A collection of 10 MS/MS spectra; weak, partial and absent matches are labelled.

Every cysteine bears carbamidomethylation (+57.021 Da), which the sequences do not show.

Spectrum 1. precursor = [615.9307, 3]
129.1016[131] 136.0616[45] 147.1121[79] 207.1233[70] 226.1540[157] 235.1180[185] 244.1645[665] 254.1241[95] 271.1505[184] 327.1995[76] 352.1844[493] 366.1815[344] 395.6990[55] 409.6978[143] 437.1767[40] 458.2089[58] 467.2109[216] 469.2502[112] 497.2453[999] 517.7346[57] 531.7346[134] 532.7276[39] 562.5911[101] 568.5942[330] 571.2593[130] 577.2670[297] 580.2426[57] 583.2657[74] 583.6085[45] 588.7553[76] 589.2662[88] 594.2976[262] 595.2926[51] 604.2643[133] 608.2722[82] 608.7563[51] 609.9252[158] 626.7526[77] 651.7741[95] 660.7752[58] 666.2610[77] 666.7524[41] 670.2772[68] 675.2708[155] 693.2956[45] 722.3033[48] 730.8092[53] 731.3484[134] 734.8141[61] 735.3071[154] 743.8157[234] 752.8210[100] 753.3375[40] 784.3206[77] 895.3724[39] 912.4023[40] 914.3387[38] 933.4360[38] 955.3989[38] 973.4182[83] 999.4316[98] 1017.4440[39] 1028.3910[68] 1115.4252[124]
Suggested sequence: NRPEPHSDENGSTT[Phospho]PK (moderate) / NRPEPHSDENGS[Phospho]TTPK (very weak)
Marked peaks for the leading candidate: 129.10 (y1-H2O), 147.11 (y1), 207.12 (internal-PH-CO), 226.15 (y2-H2O), 235.12 (internal-PH), 244.16 (y2), 254.12 (b2-NH3), 271.15 (b2), 327.20 (y3-H3PO4), 366.18 (b6++), 409.70 (b7++), 437.18 (internal-PHSD), 458.21 (b8-H2O++), 467.21 (b8++), 469.25 (a4), 497.25 (b4), 531.73 (b9++), 577.27 (b5-NH3), 580.24 (b10-NH3++), 583.27 (p-H3PO4+++), 583.61 (p-H3PO4+++ 13C), 588.76 (b10++), 589.27 (b10++ 13C), 594.30 (b5), 595.29 (b5 13C), 608.76 (b11-NH3++), 609.93 (p-H2O+++), 651.77 (b12-H2O++), 660.78 (b12++), 666.26 (y12-H2O++), 666.75 (y12-NH3++), 670.28 (y6), 675.27 (y12++), 731.35 (b6), 752.82 (b14-H3PO4++), 784.32 (y7), 1017.44 (y10-H3PO4), 1028.39 (y9), 1115.43 (y10)

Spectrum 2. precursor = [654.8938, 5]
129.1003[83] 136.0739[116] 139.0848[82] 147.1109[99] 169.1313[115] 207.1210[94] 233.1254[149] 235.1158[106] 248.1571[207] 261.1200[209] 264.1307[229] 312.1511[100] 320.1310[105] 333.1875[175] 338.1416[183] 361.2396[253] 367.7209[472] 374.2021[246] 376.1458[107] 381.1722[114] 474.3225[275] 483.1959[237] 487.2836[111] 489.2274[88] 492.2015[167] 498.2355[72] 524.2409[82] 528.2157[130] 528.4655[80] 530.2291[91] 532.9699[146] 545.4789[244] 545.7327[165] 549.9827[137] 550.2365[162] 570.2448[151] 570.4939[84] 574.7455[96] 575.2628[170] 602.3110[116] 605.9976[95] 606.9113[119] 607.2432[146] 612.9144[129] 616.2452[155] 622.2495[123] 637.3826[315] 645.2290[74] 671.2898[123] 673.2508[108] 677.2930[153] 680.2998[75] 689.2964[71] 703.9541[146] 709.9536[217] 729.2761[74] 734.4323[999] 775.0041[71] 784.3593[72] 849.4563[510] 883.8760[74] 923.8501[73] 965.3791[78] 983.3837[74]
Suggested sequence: not identified

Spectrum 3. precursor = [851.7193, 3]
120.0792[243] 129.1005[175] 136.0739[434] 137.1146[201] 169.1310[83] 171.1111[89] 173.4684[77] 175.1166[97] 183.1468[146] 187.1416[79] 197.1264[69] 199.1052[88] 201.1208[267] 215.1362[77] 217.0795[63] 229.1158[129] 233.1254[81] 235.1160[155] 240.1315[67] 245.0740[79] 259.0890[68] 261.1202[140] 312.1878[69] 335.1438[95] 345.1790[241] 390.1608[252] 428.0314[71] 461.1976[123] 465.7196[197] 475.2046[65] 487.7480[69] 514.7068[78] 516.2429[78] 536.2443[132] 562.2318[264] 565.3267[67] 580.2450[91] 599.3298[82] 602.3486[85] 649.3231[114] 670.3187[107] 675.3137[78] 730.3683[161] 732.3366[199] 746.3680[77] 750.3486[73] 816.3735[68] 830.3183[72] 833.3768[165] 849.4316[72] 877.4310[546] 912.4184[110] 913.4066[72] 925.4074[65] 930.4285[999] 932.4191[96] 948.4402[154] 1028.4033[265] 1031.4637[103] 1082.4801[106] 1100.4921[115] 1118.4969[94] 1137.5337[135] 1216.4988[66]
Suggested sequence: DILKEMFPYEASTPTGISAS[Phospho]CR (moderate) / DILKEMFPYEASTPTGIS[Phospho]ASCR (very weak)
Marked peaks for the leading candidate: 120.08 (immonium F), 136.07 (immonium Y), 171.11 (internal-GI), 175.12 (y1), 199.11 (internal-TP), 201.12 (a2), 229.12 (b2), 233.13 (internal-PY-CO), 261.12 (internal-PY), 335.14 (y2), 390.16 (internal-PYE), 461.20 (internal-PYEA), 465.72 (y9-H3PO4++), 475.20 (y4-H3PO4), 487.75 (b8++), 514.71 (y9++), 516.24 (y10-H3PO4++), 536.24 (internal-KEMF), 562.23 (y5-H3PO4), 599.33 (b5), 675.31 (y6-H3PO4), 730.37 (b6), 732.34 (y7-H3PO4), 830.32 (y7), 833.38 (y8-H3PO4), 849.43 (a7), 877.43 (b7), 930.43 (y9-H3PO4), 1028.40 (y9), 1031.46 (y10-H3PO4), 1118.50 (y11-H3PO4), 1137.53 (b9), 1216.50 (y11)

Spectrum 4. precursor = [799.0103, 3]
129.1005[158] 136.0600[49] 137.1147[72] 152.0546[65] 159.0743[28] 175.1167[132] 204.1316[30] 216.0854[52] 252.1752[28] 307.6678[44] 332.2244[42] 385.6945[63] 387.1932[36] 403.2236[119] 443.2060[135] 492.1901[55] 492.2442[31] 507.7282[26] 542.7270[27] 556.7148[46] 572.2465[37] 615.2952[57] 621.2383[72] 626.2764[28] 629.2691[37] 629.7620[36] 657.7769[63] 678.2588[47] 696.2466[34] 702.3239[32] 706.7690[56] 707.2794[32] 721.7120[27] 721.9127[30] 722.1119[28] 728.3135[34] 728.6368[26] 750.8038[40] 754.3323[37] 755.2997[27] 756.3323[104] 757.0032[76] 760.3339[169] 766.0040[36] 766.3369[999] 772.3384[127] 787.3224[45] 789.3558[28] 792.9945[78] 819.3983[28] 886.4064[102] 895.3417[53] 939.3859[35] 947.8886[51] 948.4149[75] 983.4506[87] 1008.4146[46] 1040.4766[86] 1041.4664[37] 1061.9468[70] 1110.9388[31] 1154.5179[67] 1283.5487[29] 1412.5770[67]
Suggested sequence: RTEARSS[Phospho]DEENGPPSSPDLDR (weak) / RTEARS[Phospho]SDEENGPPSSPDLDR (weak)
Marked peaks for the leading candidate: 175.12 (y1), 307.67 (b5++), 385.69 (b7-H3PO4++), 387.19 (b3), 403.22 (y3), 443.21 (b8-H3PO4++), 492.19 (b8++), 492.24 (y9++), 507.73 (b9-H3PO4++), 556.71 (b9++), 572.25 (b10-H3PO4++), 615.30 (y5), 621.24 (b10++), 629.27 (b11-H3PO4++), 629.76 (b11-H3PO4++ 13C), 657.78 (b12-H3PO4++), 678.26 (b11++), 702.32 (y6), 706.77 (b12++), 707.28 (b12++ 13C), 755.30 (b13++), 766.34 (p-H3PO4+++), 772.34 (y7-NH3), 789.36 (y7), 792.99 (p-H2O+++), 886.41 (y8), 939.39 (b17++), 947.89 (b18-H3PO4++), 983.45 (y9), 1040.48 (y10), 1041.47 (y10 13C), 1061.95 (b20-H3PO4++), 1110.94 (b20++), 1154.52 (y11), 1283.55 (y12), 1412.58 (b12)

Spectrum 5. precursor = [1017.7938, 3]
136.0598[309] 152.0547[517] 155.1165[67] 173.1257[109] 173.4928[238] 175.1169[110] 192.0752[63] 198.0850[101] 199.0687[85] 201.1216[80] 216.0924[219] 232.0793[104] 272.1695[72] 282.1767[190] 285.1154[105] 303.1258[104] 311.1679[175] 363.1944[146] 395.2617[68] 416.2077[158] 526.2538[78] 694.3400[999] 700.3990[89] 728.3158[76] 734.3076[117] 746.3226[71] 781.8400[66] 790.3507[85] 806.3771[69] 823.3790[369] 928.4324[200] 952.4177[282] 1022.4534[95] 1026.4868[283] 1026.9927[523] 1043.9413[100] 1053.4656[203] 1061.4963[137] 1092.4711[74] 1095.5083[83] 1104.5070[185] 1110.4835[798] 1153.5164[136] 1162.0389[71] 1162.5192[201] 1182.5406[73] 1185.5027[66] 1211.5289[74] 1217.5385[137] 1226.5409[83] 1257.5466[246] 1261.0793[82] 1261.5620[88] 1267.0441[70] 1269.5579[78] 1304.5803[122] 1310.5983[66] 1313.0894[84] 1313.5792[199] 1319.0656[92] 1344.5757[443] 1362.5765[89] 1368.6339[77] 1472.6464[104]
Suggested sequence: LSQSSQDSS[Phospho]PVRNLQSFGTEEPAYSTR (moderate) / LSQSSQDS[Phospho]SPVRNLQSFGTEEPAYSTR (very weak)
Marked peaks for the leading candidate: 173.13 (a2), 175.12 (y1), 198.09 (internal-SQ-H2O), 201.12 (b2), 216.09 (internal-SQ), 285.12 (internal-SQS-H2O), 303.13 (internal-SQS), 311.17 (b3-H2O), 363.19 (y3), 416.21 (b4), 526.25 (y4), 694.34 (y6), 728.32 (b7-H2O), 746.32 (b7), 781.84 (b14-NH3++), 790.35 (b14++), 823.38 (y7), 928.43 (y16++), 952.42 (y8), 1026.49 (y18++), 1026.99 (y18++ 13C), 1053.47 (y9), 1092.47 (y10-H2O), 1104.51 (y20-H3PO4++), 1110.48 (y10), 1153.52 (y20++), 1162.04 (y21-H3PO4++), 1257.55 (y11), 1269.56 (y23-H3PO4++), 1313.09 (y24-H3PO4++), 1313.58 (y24-H3PO4++ 13C), 1344.58 (y12), 1368.63 (b13-H3PO4), 1472.65 (y13)

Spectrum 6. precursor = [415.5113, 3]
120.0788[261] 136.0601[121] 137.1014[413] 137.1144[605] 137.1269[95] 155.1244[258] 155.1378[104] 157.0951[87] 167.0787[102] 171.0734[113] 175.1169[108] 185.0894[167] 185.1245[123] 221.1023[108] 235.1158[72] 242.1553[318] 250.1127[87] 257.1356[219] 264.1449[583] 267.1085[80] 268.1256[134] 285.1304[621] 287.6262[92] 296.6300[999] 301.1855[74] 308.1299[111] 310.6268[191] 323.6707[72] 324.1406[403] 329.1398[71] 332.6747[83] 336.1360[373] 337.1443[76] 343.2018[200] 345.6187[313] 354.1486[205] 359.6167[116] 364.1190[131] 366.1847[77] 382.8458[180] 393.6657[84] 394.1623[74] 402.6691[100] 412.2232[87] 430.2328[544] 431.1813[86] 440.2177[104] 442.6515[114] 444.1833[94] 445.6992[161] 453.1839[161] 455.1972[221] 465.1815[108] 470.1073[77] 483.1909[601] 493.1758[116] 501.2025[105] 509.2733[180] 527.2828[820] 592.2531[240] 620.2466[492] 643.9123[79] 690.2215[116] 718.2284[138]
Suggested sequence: HFS[Phospho]EHPSTSK[Label:13C(6)15N(2)] (very strong)
Theoretical neutral mass: 1243.5114 Da
Precursor mass error: +0.5 ppm
Marked peaks: 120.08 (immonium F), 137.11 (y1-H2O), 155.12 (y1), 157.10 (internal-PS-CO), 167.08 (internal-PS-H2O), 185.09 (internal-PS), 235.12 (internal-HP), 242.16 (y2), 257.14 (a2), 264.14 (y5++), 267.11 (internal-EH), 285.13 (b2), 310.63 (b5-H3PO4++), 323.67 (y6-H2O++), 332.67 (y6++), 343.20 (y3), 354.15 (b3-H3PO4), 359.62 (b5++), 382.85 (p-H3PO4+++), 402.67 (b7-H3PO4++), 412.22 (y4-H2O), 430.23 (y4), 442.65 (b7-H2O++), 483.19 (b4-H3PO4), 493.18 (b8-H2O++), 509.27 (y5-H2O), 527.28 (y5), 620.25 (b5-H3PO4), 690.22 (a5), 718.23 (b5)

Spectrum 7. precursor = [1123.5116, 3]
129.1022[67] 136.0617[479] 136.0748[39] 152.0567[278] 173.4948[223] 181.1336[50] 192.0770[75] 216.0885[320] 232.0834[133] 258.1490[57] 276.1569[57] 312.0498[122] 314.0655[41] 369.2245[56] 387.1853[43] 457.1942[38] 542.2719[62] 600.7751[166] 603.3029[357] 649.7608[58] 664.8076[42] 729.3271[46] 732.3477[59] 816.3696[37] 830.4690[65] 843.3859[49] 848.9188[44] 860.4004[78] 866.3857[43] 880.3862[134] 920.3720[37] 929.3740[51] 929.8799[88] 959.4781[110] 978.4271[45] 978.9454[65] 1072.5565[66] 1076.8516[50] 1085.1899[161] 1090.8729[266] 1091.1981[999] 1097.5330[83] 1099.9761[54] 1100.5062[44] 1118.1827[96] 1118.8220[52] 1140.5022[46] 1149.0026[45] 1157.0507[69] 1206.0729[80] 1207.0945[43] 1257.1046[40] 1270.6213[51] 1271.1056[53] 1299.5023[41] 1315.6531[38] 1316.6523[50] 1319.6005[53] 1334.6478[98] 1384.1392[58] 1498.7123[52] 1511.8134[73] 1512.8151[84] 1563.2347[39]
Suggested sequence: T[Phospho]RSQSSERGNDQESSQPVGSVIVQEPTEEK (very weak) / TRSQS[Phospho]SERGNDQESSQPVGSVIVQEPTEEK (very weak) / TRS[Phospho]QSSERGNDQESSQPVGSVIVQEPTEEK (very weak) / TRSQSS[Phospho]ERGNDQESSQPVGSVIVQEPTEEK (very weak)
Marked peaks for the leading candidate: 129.10 (y1-H2O), 258.15 (y2-H2O), 276.16 (y2), 387.19 (y3-H2O), 457.19 (internal-EPTE), 542.27 (b5-H3PO4), 600.78 (b11-H3PO4++), 603.30 (y5), 649.76 (b11++), 664.81 (b12-H3PO4++), 729.33 (b13-H3PO4++), 732.35 (y6), 816.37 (b15-H3PO4++), 843.39 (y7-NH3), 860.40 (y7), 880.39 (b16-H3PO4++), 920.37 (b16-H2O++), 929.37 (b16++), 929.88 (b16++ 13C), 959.48 (y8), 978.43 (b18-H3PO4++), 1072.56 (y9), 1090.87 (p-H3PO4+++), 1091.20 (p-H3PO4+++ 13C), 1140.50 (b21-NH3++), 1149.00 (b21++), 1206.07 (b23-H3PO4++), 1257.10 (y23++), 1315.65 (y12), 1316.65 (y12 13C), 1334.65 (b25-H3PO4++), 1511.81 (y14), 1512.82 (y14 13C)

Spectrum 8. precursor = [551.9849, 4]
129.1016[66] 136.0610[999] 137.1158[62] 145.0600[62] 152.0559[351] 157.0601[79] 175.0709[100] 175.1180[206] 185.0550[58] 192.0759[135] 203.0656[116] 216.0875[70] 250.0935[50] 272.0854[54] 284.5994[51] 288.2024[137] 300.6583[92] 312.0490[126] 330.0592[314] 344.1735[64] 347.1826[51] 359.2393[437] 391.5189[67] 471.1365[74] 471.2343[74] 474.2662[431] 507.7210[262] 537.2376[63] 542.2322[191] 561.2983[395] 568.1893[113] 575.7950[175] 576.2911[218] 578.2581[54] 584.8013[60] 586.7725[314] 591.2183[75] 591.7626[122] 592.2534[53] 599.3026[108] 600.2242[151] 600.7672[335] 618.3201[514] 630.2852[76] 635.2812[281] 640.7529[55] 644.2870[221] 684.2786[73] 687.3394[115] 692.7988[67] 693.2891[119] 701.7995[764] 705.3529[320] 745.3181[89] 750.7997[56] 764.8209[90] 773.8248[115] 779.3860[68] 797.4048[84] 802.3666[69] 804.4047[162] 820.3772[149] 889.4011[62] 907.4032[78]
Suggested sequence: NSS[Phospho]RDSGRGDSVSDSGSDALR (weak) / NS[Phospho]SRDSGRGDSVSDSGSDALR (weak) / NSSRDS[Phospho]GRGDSVSDSGSDALR (very weak)
Marked peaks for the leading candidate: 145.06 (internal-SG), 175.07 (internal-DS-CO), 175.12 (y1), 185.06 (b2-NH3), 203.07 (internal-DS), 288.20 (y2), 300.66 (y6-H2O++), 344.17 (y7-H2O++), 359.24 (y3), 474.27 (y4), 507.72 (b10-H3PO4++), 542.23 (b5-H3PO4), 561.30 (y5), 591.22 (b11-H2O++), 600.22 (b11++), 600.77 (b12-H3PO4++), 618.32 (y6), 640.75 (b12-H2O++), 644.29 (b13-H3PO4++), 687.34 (y7-H2O), 701.80 (b14-H3PO4++), 705.35 (y7), 745.32 (b15-H3PO4++), 773.82 (b16-H3PO4++), 802.37 (y8-H2O), 820.38 (y8), 889.40 (y9-H2O), 907.40 (y9)

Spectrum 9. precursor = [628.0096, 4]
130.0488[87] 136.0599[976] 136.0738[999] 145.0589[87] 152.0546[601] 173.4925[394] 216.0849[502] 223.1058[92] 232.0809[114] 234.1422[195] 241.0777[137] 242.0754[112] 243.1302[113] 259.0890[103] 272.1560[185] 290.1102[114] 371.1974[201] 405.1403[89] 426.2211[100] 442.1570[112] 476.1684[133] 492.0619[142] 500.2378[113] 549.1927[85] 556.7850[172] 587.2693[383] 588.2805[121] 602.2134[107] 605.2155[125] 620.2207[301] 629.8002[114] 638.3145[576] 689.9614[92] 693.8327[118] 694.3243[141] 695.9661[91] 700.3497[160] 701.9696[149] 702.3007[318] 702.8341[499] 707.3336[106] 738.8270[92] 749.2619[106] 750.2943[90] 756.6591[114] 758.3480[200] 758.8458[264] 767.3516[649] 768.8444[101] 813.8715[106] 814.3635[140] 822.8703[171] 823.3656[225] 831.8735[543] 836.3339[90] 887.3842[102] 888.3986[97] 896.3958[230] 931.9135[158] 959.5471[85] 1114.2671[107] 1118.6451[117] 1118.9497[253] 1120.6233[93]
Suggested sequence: GSYGS[Phospho]DAEEEEYRQQLSEHSK (moderate) / GS[Phospho]YGSDAEEEEYRQQLSEHSK (very weak)
Marked peaks for the leading candidate: 136.07 (immonium Y), 145.06 (b2), 234.14 (y2), 241.08 (internal-EE-H2O), 259.09 (internal-EE), 290.11 (b3-H2O), 371.20 (y3), 500.24 (y4), 556.79 (y9++), 587.27 (y5), 588.28 (y5 13C), 620.22 (b7-H3PO4), 629.80 (y10-NH3++), 638.31 (y10++), 693.83 (y11-H2O++), 694.32 (y11-NH3++), 700.35 (y6), 702.83 (y11++), 749.26 (b8-H3PO4), 758.35 (y12-H2O++), 758.85 (y12-NH3++), 767.35 (y12++), 822.87 (y13-H2O++), 823.37 (y13-NH3++), 831.87 (y13++), 887.38 (y14-H2O++), 896.40 (y14++), 931.91 (y15++)

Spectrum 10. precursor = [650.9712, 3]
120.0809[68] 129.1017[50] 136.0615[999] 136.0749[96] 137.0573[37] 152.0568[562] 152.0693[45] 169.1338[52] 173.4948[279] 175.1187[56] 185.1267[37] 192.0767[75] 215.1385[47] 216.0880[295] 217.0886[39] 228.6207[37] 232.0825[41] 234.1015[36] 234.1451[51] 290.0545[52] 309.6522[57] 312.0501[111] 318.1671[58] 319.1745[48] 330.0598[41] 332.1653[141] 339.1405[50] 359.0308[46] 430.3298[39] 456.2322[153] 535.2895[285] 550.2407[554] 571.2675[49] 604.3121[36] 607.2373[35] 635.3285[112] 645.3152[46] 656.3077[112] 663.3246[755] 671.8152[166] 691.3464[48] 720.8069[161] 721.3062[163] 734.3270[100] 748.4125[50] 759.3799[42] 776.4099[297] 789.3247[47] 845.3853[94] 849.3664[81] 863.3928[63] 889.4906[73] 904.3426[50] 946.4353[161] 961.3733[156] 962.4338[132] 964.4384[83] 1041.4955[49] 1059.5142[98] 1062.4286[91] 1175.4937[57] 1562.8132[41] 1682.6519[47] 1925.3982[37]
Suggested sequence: HGSGPNIILTGDSS[Phospho]PGFSK (strong) / HGSGPNIILTGDS[Phospho]SPGFSK (very weak)
Theoretical neutral mass: 1949.8884 Da
Precursor mass error: +1.7 ppm
Marked peaks for the leading candidate: 120.08 (immonium F), 129.10 (y1-H2O), 234.15 (y2), 332.17 (b7++), 339.14 (b4), 535.29 (y5), 550.24 (b6), 604.31 (y6-H3PO4), 635.33 (a7), 663.32 (b7), 691.35 (y7-H3PO4), 748.41 (a8), 759.38 (b8-NH3), 776.41 (b8), 789.32 (y7), 863.39 (y9-H3PO4), 889.49 (b9), 904.34 (y8), 961.37 (y9), 964.44 (y10-H3PO4), 1062.43 (y10), 1175.49 (y11)

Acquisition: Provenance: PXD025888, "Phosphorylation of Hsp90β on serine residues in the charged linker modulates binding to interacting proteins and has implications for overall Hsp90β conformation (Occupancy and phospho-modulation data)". Organism of origin: Homo sapiens. Acquisition instrument: Orbitrap Fusion.